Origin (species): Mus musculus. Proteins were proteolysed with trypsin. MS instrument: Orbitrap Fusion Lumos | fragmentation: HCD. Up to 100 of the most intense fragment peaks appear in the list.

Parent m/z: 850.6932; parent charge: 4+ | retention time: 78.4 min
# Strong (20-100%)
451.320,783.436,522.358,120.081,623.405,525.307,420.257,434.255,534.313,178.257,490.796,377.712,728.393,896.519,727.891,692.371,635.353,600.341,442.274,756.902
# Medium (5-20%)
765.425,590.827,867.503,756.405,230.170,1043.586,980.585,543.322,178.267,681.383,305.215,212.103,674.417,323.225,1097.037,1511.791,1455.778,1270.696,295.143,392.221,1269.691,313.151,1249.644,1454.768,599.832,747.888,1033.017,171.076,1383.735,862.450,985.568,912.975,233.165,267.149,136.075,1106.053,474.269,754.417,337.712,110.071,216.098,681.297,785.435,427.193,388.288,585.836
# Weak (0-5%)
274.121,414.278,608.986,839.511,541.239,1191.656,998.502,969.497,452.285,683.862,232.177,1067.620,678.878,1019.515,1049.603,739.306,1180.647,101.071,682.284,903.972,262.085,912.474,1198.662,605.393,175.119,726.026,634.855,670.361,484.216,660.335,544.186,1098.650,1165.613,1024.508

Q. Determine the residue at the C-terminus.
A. K, lysine.

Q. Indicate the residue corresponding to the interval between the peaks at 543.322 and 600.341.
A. The gap equals 57.019 and corresponds to glycine (G), which has a residue mass of 57.021.

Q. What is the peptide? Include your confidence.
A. (tmtpro)-HTGPGILSMANAGPNTNGSQFFIC(cam)TAK(tmtpro)
Reliability: 0.99

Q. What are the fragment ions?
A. y1+ = 451.320 | y4+ = 783.436 | y2+ = 522.358 | F immonium = 120.081 | y3+ = 623.405 | b2-H2O+ = 525.307 | b6++ = 434.255 | b8++ = 534.313 | b7++ = 490.796 | b5++ = 377.712 | b12++ isotope = 728.393 | y5+ = 896.519 | b12++ = 727.891 | b11++ = 692.371 | b10++ = 635.353 | b3+ = 600.341 | b1+ = 442.274 | b13++ isotope = 756.902 | y4-H2O+ = 765.425 | b9-H2O++ = 590.827 | b6+ = 867.503 | b13++ = 756.405 | y6+ = 1043.586 | b7+ = 980.585 | b2+ = 543.322 | whole tag = 305.215 | int. PN = 212.103 | b20-NH3++ = 1097.037 | b13+ = 1511.791 | b12+ isotope = 1455.778 | b10+ isotope = 1270.696 | int. FF = 295.143 | y4++ = 392.221 | b10+ = 1269.691 | int. PNT = 313.151 | b12+ = 1454.768 | b9++ = 599.832 | b13-NH3++ = 747.888 | b19-NH3++ = 1033.017 | b11+ = 1383.735 | b16++ isotope = 912.975 | int. FF-CO = 267.149 | b5+ = 754.417 | H immonium = 110.071 | int. NT = 216.098 | int. PNTN = 427.193 | int. IC(cam) = 274.121 | a1+ = 414.278 | a6+ = 839.511 | b17++ = 969.497 | b11-NH3++ = 683.862 | b8+ = 1067.620 | b8-H2O+ = 1049.603 | b9-H2O+ = 1180.647 | Q immonium = 101.071 | int. C(cam)T = 262.085 | b16++ = 912.474 | b9+ = 1198.662 | y3-H2O+ = 605.393 | int. PNTNG = 484.216

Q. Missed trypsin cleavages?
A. No site was missed.

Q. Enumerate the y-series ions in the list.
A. y1, y2, y3, y4, y5 and y6.

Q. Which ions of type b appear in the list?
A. b1, b2, b3, b5, b6, b7, b8, b9, b10, b11, b12, b13, b16 and b17.

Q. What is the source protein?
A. Peptidyl-prolyl cis-trans isomerase A (Ppia, P17742), residues 92 to 118.